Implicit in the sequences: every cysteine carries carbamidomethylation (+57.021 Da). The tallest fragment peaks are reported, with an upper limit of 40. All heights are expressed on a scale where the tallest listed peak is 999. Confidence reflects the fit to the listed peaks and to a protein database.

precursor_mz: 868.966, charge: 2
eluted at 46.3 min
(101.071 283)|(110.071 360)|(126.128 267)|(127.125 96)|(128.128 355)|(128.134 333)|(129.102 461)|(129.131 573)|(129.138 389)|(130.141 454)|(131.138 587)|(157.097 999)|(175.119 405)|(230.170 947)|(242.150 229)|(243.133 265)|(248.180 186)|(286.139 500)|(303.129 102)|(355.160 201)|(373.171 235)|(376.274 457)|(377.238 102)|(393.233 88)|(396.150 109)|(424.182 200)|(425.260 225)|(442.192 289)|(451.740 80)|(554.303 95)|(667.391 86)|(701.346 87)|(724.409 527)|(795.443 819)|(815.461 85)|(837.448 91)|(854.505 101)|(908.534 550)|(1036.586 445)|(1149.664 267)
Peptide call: (carb)-LESSQLQIAGLEHLR (0.99)
Calculated mass: 1735.9217 Da
Bond coverage: 12 of 14
Species: Homo sapiens
Measured neutral mass: 1735.917 Da
Annotation: 175.119 y1, 425.260 y3, 554.303 y4, 667.391 y5, 724.409 y6, 795.443 y7, 908.534 y8, 1036.586 y9, 1149.664 y10, 157.097 b1, 286.139 b2, 373.171 b3, 701.346 b6, 355.160 b3-H2O, 442.192 b4-H2O, 129.102 a1, 242.150 internal QL, 243.133 internal LE, 303.129 internal SSQ, 101.071 imm. Q, 110.071 imm. H

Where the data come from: Sample: Homo sapiens. Conditions of this sample: strain: U1810; material: lung cancer cell line cells; time: 32 h after transfection; method: TMT-10plex, HiRIEF, Q Exactive. Proteolytic enzyme: trypsin. The fragmentation method was HCD.